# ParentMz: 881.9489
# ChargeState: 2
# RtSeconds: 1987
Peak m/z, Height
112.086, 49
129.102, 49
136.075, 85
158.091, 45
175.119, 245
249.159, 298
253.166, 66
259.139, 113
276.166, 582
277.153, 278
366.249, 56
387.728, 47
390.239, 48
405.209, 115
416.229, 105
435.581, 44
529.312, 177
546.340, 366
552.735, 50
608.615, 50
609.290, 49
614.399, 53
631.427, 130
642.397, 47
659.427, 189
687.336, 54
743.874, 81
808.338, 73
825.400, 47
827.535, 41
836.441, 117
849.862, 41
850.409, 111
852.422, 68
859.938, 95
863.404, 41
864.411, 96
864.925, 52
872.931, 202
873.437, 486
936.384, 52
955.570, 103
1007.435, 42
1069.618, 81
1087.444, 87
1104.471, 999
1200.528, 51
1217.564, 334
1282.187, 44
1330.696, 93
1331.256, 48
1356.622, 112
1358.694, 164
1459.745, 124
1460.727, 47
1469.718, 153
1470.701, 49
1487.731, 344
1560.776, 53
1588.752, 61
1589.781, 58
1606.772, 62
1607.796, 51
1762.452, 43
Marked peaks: 175.119 y1, 276.166 y2, 405.209 y3, 808.338 y6, 936.384 y7, 1007.435 y8, 1104.471 y9, 552.735 y9++, 1217.564 y10, 609.290 y10++, 687.336 y11++, 743.874 y12++, 825.400 y13++, 277.153 b2, 390.239 b3, 546.340 b4, 659.427 b5, 955.570 b8, 1069.618 b9, 1358.694 b11, 1487.731 b12, 1588.752 b13, 158.091 y1-NH3, 1087.444 y9-NH3, 1200.528 y10-NH3, 1356.622 y11-NH3, 259.139 b2-H2O, 529.312 b4-NH3, 642.397 b5-NH3, 1469.718 b12-H2O, 1470.701 b12-NH3, 249.159 a2, 631.427 a5, 1330.696 a11, 1459.745 a12, 1560.776 a13, 872.931 precursor-H2O++, 873.437 precursor-NH3++, 112.086 imm R-NH3, 136.075 imm Y
Putative peptide: IYLRLPAQNC[Carbamidomethyl]EETR (confidence 99%)
Monoisotopic mass: 1761.8832 Da; Explained intensity: 82%; Bonds covered: 12 of 13; Observed mass: 1761.883 Da; Residues the ladder does not order: C10-E11

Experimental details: Conditions of this sample: run type: standard. Fragmentation method: HCD. No biological sample was used; the peptides were synthesised.